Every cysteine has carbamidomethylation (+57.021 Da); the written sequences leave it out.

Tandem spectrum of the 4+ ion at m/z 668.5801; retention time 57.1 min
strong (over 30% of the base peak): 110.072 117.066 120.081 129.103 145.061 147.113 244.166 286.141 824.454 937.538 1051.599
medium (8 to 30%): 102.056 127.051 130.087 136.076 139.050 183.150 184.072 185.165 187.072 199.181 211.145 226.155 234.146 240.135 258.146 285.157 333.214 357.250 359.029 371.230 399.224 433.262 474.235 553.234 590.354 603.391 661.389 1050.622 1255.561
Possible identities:
1) DGEGFKYNKDNELELSDNPLFVK (low)
Assignments:
Imm-E	102.056
Imm-F	120.081
y1-H2O	129.103
y1-NH3	130.087
Imm-Y	136.076
a2	145.061
y1	147.113
y5	603.391

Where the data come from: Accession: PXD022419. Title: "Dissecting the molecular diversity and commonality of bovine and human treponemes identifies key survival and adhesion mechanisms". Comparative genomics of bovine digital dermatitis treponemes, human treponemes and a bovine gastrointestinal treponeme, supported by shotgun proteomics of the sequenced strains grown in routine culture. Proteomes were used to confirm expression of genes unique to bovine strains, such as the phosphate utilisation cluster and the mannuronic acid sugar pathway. Sample conditions: material: cell pellet. Proteins were digested with trypsin. These spectra were measured on Q Exactive.